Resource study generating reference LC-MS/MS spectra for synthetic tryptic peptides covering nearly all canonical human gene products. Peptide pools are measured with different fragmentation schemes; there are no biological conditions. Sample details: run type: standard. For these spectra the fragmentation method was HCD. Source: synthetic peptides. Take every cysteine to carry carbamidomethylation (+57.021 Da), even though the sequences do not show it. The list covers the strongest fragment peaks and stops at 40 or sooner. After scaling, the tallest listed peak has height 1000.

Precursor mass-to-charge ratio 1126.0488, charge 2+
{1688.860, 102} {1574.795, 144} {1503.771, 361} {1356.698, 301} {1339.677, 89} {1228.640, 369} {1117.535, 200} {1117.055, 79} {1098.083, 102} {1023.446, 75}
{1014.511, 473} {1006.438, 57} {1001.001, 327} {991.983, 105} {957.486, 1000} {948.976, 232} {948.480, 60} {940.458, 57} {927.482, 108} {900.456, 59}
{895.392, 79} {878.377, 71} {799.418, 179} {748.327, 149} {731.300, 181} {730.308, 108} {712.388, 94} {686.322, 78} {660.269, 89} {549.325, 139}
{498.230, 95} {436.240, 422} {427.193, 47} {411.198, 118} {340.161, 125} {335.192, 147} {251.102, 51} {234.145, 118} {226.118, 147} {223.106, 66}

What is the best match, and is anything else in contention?
SYSPQNAFQTLSQSYITTSK - 0.99

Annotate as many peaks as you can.
223.106 a2; 226.118 internal-PQ; 234.145 y2; 251.102 b2; 335.192 y3; 340.161 internal-PQN; 411.198 internal-PQNA; 427.193 internal-SPQN; 436.240 y4; 549.325 y5; 660.269 b6-NH3; 686.322 internal-PQNAFQ; 712.388 y6; 730.308 b7-H2O; 731.300 b7-NH3; 748.327 b7; 799.418 y7; 878.377 b8-NH3; 895.392 b8; 900.456 y16-NH3(2+); 927.482 y8; 948.480 y17-H2O(2+); 948.976 y17-NH3(2+); 957.486 y17(2+); 991.983 y18-H2O(2+); 1001.001 y18(2+); 1006.438 b9-NH3; 1014.511 y9; 1023.446 b9; 1117.055 precursor-H2O(2+); 1117.535 precursor-NH3(2+); 1228.640 y11; 1339.677 y12-NH3; 1356.698 y12; 1503.771 y13; 1574.795 y14; 1688.860 y15

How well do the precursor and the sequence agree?
The m/z calculates to 1126.0475, so the error is +1.2 ppm.

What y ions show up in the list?
y2, y3, y4, y5, y6, y7, y8, y9, y11, y12, y13, y14, y15, y17 and y18.

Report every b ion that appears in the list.
b2, b7, b8 and b9.

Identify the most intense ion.
Peak m/z 957.486 -> y17(2+): the last 17 residues (PQNAFQTLSQSYITTSK), charge 2+.